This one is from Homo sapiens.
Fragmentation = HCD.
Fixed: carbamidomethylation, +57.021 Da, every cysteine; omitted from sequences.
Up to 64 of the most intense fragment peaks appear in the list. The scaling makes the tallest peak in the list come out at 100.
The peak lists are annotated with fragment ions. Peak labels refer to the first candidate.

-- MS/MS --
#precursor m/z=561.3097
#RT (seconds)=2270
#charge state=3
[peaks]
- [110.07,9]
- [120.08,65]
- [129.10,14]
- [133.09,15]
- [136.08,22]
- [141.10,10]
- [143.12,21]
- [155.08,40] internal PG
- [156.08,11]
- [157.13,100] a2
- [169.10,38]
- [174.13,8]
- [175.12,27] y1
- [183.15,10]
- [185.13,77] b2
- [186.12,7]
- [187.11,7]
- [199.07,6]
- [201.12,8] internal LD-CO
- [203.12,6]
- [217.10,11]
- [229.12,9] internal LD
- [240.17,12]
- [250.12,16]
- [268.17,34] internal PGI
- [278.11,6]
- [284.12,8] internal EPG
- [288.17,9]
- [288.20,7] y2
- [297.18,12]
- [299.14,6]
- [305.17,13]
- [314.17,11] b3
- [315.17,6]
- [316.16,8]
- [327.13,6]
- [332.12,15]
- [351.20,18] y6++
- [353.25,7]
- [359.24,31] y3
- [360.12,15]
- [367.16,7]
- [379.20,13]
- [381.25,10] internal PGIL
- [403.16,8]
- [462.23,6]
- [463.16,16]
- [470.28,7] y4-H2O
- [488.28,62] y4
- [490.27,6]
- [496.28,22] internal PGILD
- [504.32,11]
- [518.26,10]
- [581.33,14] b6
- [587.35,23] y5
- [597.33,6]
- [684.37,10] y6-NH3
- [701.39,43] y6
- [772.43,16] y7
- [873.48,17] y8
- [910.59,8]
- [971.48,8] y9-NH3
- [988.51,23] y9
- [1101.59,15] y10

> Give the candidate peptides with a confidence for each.
ALEPGILDTANVEALR (confidence 99%)

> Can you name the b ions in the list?
b2, b3 and b6.

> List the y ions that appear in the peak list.
y1, y2, y3, y4, y5, y6, y7, y8, y9 and y10.